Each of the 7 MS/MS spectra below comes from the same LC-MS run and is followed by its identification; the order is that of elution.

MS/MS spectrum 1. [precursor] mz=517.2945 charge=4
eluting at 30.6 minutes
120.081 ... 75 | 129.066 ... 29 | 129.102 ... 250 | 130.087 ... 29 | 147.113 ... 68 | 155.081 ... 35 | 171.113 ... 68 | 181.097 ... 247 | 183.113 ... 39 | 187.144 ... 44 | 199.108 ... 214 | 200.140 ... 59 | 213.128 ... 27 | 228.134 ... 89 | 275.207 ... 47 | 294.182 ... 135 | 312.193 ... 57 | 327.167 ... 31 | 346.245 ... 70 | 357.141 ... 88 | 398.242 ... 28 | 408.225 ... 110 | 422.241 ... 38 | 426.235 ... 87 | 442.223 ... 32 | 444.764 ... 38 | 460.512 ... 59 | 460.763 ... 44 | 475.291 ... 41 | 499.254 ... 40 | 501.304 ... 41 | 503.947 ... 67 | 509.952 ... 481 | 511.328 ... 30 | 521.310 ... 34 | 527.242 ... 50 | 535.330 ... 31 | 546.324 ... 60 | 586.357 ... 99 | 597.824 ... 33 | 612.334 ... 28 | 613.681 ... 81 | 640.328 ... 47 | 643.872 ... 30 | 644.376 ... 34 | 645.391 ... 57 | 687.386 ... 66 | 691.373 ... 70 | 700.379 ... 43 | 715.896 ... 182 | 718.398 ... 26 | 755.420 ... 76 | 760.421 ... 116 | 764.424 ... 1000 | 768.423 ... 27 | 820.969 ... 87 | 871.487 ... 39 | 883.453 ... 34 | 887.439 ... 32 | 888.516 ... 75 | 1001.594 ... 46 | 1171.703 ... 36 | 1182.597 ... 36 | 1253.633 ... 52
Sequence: AGVPTIPGSDGLLKDVAEAKK
Probability correct: 0.99
Backbone bonds with an ion: 18 of 20
Assignments:
147.113 y1
275.207 y2
346.245 y3
475.291 y4
546.324 y5
645.391 y6
760.421 y7
888.516 y8
444.764 y8^2
1001.594 y9
501.304 y9^2
1171.703 y11
586.357 y11^2
643.872 y12^2
687.386 y13^2
715.896 y14^2
764.424 y15^2
509.952 y15^3
820.969 y16^2
871.487 y17^2
613.681 y18^3
460.512 y18^4
129.066 b2
228.134 b3
426.235 b5
129.102 y1-H2O
130.087 y1-NH3
755.420 y15-H2O^2
408.225 b5-H2O
521.310 b6-H2O
200.140 a3
398.242 a5
155.081 PG internal
171.113 GL internal
181.097 PT-H2O internal
199.108 PT internal
294.182 PTI-H2O internal
312.193 PTI internal
357.141 PGSD internal
460.763 y18^4 M+1
644.376 y12^2 M+1

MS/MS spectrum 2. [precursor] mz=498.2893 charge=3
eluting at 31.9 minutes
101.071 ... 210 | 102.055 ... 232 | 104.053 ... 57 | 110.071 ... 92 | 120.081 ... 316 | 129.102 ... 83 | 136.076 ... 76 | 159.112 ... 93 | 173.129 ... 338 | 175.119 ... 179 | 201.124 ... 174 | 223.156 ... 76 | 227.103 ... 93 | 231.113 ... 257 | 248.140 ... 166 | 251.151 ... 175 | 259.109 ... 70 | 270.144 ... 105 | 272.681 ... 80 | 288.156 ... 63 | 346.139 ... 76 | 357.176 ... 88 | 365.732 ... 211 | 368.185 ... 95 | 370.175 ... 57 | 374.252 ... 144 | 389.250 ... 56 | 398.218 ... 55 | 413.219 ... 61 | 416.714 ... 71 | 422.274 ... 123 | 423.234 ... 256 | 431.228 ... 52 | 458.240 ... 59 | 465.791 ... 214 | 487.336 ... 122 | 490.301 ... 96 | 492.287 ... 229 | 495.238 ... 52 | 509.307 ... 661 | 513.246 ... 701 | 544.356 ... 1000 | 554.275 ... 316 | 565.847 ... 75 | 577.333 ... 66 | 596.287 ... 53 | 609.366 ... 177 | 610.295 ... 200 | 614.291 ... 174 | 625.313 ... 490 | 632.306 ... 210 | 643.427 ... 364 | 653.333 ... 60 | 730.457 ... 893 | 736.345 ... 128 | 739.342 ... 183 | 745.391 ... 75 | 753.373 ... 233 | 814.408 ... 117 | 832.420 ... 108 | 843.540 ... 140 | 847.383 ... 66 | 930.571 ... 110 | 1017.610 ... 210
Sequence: QFSISSISVGLAKR
Probability correct: 0.99
Backbone bonds with an ion: 11 of 13
Assignments:
175.119 y1
374.252 y3
487.336 y4
544.356 y5
272.681 y5^2
643.427 y6
730.457 y7
365.732 y7^2
843.540 y8
422.274 y8^2
930.571 y9
465.791 y9^2
1017.610 y10
509.307 y10^2
565.847 y11^2
609.366 y12^2
259.109 b2-NH3
346.139 b3-NH3
458.240 b4-H2O
632.306 b6-H2O
745.391 b7-H2O
832.420 b8-H2O
101.071 a1
248.140 a2
492.287 precursor-H2O^3
173.129 SI-CO internal
201.124 SI internal
270.144 SIS-H2O internal
288.156 SIS internal
120.081 imm F
Likely co-fragmented peptide: HLFDPEQAMTFR (3+, m/z 497.91): b2 251.151, b3 398.218, y3 423.234, b4 513.246, y4 554.275, b5 610.295, y5 625.313, b6 739.342, y6 753.373

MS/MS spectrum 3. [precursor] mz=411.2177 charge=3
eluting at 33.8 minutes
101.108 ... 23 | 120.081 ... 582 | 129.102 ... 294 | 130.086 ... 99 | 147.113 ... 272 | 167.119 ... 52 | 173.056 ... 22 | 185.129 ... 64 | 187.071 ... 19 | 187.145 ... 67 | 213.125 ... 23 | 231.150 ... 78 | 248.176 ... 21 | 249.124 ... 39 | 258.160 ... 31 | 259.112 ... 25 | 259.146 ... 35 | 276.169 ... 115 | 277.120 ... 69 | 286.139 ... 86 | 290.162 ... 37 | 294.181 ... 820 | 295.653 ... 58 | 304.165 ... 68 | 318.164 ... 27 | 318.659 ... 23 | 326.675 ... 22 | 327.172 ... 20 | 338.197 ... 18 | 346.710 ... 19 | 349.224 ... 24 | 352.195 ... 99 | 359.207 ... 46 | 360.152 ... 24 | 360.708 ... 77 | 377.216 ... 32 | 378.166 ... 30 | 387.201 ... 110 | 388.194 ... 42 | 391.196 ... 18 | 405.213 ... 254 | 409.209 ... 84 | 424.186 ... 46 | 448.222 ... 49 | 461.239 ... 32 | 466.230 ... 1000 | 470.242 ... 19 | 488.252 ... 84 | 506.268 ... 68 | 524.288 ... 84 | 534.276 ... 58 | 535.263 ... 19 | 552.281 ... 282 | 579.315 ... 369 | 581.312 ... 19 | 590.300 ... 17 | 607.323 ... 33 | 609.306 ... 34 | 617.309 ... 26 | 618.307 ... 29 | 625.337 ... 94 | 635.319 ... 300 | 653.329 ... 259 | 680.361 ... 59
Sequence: KFEFTIGDFK
Probability correct: 0.99
Backbone bonds with an ion: 8 of 9
Assignments:
147.113 y1
294.181 y2
409.209 y3
466.230 y4
579.315 y5
290.162 y5^2
680.361 y6
276.169 b2
405.213 b3
552.281 b4
653.329 b5
327.172 b5^2
129.102 y1-H2O
130.086 y1-NH3
391.196 y3-H2O
448.222 y4-H2O
258.160 b2-H2O
259.146 b2-NH3
387.201 b3-H2O
534.276 b4-H2O
635.319 b5-H2O
318.164 b5-H2O^2
318.659 b5-NH3^2
101.108 a1
248.176 a2
377.216 a3
524.288 a4
625.337 a5
173.056 GD internal
249.124 FT internal
277.120 FE internal
286.139 IGD internal
378.166 EFT internal
424.186 FEF internal
120.081 imm F

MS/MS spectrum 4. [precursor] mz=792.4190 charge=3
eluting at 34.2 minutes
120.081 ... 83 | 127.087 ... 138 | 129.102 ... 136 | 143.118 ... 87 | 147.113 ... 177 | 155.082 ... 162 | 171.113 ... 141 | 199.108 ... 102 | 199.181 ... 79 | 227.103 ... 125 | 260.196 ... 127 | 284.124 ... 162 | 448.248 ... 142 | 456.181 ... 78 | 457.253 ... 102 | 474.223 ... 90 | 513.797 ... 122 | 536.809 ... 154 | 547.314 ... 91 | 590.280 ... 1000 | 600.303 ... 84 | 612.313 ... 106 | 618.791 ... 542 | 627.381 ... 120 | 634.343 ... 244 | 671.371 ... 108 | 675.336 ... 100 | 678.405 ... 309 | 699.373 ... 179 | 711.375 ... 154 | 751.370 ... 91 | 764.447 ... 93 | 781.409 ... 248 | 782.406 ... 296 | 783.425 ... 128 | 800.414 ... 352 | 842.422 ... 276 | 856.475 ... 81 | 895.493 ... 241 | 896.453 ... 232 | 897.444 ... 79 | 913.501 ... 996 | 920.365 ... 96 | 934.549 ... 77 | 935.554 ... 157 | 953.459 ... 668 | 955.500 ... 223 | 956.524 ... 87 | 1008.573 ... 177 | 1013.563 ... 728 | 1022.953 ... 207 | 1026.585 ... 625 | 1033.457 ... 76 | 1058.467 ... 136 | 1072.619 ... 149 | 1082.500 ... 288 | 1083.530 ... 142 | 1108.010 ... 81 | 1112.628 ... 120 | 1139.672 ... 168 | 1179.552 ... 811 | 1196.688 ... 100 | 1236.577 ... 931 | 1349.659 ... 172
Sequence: VAADKDVTILIGPEGDFSSAEIK
Probability correct: 0.99
Backbone bonds with an ion: 15 of 22
Assignments:
147.113 y1
260.196 y2
547.314 y5
634.343 y6
781.409 y7
953.459 y9
1082.500 y10
1179.552 y11
590.280 y11^2
1236.577 y12
618.791 y12^2
1349.659 y13
675.336 y13^2
171.113 b2
600.303 b6
699.373 b7
800.414 b8
913.501 b9
457.253 b9^2
1026.585 b10
513.797 b10^2
1139.672 b11
1196.688 b12
129.102 y1-H2O
782.406 b8-H2O
895.493 b9-H2O
448.248 b9-H2O^2
1008.573 b10-H2O
143.118 a2
671.371 a7
127.087 GP-CO internal
155.082 GP internal
199.108 PE-CO internal
227.103 PE internal
284.124 GPE internal
120.081 imm F
Likely co-fragmented peptide: KSNPNAVMIVAPSDHWIEDENAFENDVK (4+, m/z 793.13): b6 612.313, b7 711.375, b8 842.422, b9 955.500

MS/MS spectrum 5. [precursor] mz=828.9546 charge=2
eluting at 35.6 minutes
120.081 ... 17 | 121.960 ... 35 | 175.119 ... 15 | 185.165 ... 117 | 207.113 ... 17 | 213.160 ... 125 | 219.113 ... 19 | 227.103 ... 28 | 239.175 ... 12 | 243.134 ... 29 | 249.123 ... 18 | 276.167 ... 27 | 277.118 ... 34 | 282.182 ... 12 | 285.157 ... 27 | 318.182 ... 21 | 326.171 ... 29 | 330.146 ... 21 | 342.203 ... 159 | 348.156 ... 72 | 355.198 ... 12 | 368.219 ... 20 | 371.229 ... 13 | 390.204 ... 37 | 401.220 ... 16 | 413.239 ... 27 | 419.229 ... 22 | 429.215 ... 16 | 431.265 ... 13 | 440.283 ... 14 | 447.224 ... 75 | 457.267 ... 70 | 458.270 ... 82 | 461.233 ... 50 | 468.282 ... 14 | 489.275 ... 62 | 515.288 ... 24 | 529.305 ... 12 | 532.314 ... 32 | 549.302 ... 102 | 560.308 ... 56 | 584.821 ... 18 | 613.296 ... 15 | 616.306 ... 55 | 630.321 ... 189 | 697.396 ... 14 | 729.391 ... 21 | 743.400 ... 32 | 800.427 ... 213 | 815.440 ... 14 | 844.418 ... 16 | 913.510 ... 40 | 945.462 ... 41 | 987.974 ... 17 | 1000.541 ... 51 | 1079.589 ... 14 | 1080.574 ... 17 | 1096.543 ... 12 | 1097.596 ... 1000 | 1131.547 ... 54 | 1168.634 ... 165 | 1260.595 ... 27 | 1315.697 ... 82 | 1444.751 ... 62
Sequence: VIEFAPSIGLPQETR
Probability correct: 0.99
Backbone bonds with an ion: 11 of 14
Assignments:
175.119 y1
276.167 y2
630.321 y5
743.400 y6
800.427 y7
913.510 y8
1000.541 y9
1097.596 y10
549.302 y10^2
1168.634 y11
584.821 y11^2
1315.697 y12
1444.751 y13
213.160 b2
342.203 b3
489.275 b4
560.308 b5
613.296 y5-NH3
1079.589 y10-H2O
1080.574 y10-NH3
185.165 a2
532.314 a5
219.113 FA internal
243.134 IE internal
249.123 EF-CO internal
277.118 EF internal
330.146 EFA-H2O internal
348.156 EFA internal
355.198 PSIG internal
371.229 SIGL internal
390.204 IEF internal
468.282 PSIGL internal
120.081 imm F
Likely co-fragmented peptide: GINLEWTDIPEGTGR (2+, m/z 829.41): b3 285.157, y6 616.306, y7 729.391, y8 844.418, y9 945.462, y10 1131.547, y11 1260.595

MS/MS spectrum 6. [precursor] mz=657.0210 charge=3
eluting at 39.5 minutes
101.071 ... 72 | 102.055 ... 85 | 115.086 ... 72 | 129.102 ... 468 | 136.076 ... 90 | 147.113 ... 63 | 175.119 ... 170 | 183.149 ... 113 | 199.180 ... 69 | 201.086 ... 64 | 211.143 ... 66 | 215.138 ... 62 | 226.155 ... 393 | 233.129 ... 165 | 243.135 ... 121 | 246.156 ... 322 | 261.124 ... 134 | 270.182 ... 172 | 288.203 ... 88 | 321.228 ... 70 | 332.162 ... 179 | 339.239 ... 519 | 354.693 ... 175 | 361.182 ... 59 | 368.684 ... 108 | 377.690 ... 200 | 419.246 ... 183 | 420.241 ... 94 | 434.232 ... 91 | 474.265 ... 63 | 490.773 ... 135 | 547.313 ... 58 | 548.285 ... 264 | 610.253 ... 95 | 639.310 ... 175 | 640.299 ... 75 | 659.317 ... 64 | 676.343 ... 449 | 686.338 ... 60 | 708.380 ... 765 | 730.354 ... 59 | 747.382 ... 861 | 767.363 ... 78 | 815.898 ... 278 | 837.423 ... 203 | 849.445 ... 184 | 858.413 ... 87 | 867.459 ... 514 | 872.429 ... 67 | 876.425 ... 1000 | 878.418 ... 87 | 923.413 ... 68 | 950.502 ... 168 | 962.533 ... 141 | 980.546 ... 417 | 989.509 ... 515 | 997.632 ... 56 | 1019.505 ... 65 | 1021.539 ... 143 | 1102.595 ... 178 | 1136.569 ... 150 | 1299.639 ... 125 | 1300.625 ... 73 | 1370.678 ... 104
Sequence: EAEKQAPILLEAQEMLR
Probability correct: 0.99
Backbone bonds with an ion: 11 of 16
Assignments:
175.119 y1
288.203 y2
419.246 y3
548.285 y4
676.343 y5
747.382 y6
876.425 y7
989.509 y8
1102.595 y9
201.086 b2
377.690 b7^2
867.459 b8
434.232 b8^2
980.546 b9
490.773 b9^2
547.313 b10^2
659.317 y5-NH3
730.354 y6-NH3
858.413 y7-H2O
639.310 b6-H2O
640.299 b6-NH3
368.684 b7-H2O^2
849.445 b8-H2O
962.533 b9-H2O
102.055 a1
183.149 PI-CO internal
211.143 PI internal
215.138 LE-CO internal
243.135 LE internal
101.071 imm Q

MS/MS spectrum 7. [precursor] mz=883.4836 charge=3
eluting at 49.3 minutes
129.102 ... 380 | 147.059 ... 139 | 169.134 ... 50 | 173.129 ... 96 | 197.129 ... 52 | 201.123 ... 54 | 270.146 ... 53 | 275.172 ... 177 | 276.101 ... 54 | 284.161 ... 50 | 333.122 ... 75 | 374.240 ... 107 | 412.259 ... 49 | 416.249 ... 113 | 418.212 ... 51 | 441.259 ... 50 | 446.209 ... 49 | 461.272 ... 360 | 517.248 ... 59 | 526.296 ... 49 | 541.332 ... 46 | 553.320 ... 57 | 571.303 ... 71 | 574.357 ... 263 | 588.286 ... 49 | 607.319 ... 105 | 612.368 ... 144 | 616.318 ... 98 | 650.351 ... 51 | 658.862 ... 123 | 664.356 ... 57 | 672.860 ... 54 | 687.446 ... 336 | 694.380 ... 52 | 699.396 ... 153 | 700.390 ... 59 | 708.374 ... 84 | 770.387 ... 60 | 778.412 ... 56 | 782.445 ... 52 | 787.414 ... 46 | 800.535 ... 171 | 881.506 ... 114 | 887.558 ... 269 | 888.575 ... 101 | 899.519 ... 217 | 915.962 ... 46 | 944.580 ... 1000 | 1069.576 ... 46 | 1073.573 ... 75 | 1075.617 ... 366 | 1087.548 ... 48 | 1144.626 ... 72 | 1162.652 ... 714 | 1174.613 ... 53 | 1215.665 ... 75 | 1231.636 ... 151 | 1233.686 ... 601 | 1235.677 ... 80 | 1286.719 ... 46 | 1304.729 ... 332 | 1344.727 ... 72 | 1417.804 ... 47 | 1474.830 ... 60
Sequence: SLKSPVSTVC[+71.0371]TGLAASMGSILLSVGAK
Probability correct: 0.90
Assignments:
275.172 y3
374.240 y4
461.272 y5
574.357 y6
687.446 y7
800.535 y8
887.558 y9
944.580 y10
1075.617 y11
1162.652 y12
1233.686 y13
1304.729 y14
1417.804 y15
1474.830 y16
201.123 b2
416.249 b4
612.368 b6
699.396 b7
899.519 b9
1073.573 b10
1174.613 b11
1231.636 b12
616.318 b12^2
1344.727 b13
672.860 b13^2
708.374 b14^2
787.414 b16^2
129.102 y1-H2O
1144.626 y12-H2O
1215.665 y13-H2O
1286.719 y14-H2O
700.390 y15-H2O^2
782.445 b8-H2O
881.506 b9-H2O
441.259 b9-H2O^2
607.319 b12-H2O^2
664.356 b13-NH3^2
778.412 b16-H2O^2
915.962 b19-H2O^2
173.129 a2
169.134 PV-CO internal
197.129 PV internal
276.101 C[+71.0371]T internal
284.161 SPV internal
333.122 C[+71.0371]TG internal
446.209 C[+71.0371]TGL internal

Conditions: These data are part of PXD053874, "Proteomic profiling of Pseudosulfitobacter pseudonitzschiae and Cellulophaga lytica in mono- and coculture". Organisms in this study: Cellulophaga lytica and Pseudosulfitobacter pseudonitzschiae. Conditions of this sample: material: cells from agar colonies; medium: RMAR agar (1.2% agar). Protease for the digest: trypsin. Spectra were recorded on Orbitrap Exploris 480 using HCD fragmentation.